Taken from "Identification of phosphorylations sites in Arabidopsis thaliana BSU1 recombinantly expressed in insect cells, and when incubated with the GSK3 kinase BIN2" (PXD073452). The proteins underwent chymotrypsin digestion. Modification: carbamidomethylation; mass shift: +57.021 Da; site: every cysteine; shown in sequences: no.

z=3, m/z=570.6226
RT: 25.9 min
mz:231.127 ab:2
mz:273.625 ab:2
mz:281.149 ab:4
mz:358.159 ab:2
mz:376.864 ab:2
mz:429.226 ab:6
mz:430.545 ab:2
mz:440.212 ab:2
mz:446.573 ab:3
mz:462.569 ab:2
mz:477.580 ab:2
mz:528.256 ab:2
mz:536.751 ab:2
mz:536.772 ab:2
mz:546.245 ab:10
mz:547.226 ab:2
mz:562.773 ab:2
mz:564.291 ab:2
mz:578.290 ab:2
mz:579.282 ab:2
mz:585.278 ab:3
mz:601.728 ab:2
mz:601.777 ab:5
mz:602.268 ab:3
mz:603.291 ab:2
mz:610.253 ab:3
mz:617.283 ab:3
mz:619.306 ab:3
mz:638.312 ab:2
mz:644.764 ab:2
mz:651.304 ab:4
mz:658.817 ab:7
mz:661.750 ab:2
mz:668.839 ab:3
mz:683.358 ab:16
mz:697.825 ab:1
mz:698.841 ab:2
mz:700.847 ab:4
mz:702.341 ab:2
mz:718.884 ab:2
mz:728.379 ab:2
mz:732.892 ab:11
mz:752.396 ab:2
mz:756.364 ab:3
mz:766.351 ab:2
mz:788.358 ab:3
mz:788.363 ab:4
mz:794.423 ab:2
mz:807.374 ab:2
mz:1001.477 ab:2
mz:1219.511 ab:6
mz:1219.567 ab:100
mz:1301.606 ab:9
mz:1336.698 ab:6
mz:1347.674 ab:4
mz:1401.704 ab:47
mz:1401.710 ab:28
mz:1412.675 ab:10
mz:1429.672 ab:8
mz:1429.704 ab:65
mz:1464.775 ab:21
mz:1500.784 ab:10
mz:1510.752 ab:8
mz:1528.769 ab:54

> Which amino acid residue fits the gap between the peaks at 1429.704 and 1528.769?
That is a gap of 99.065, so it matches valine (V) (residue mass 99.068).

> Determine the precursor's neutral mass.
1708.846 Da, the result of (m/z minus 1.00728) times 3.

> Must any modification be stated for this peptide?
Yes, the peptide bears oxidation on M10.

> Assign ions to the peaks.
ion	m/z
y2	281.149
b3	429.226
b9-NH3++	528.256
b9++	536.772
internal NQRM[Oxidation]	546.245
b5-H2O	585.278
b10-NH3++	601.777
b5	603.291
y5	638.312
b11++	658.817
b13-NH3++	756.364
b7	788.363
y6	794.423
b10	1219.567
a12	1401.710
b12-NH3	1412.675
b12	1429.704
b13-CH4SO	1464.775
a13	1500.784
b13-H2O	1510.752
b13	1528.769

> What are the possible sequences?
KHYSSANQRM[Oxidation]PLVY [99%]

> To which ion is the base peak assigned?
m/z 1219.567, ion b10, the first 10 residues (KHYSSANQRM), charge 1+.

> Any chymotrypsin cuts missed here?
2 missed: after Y3 and L12.

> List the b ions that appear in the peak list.
b3, b5, b7, b9, b10, b11, b12 and b13.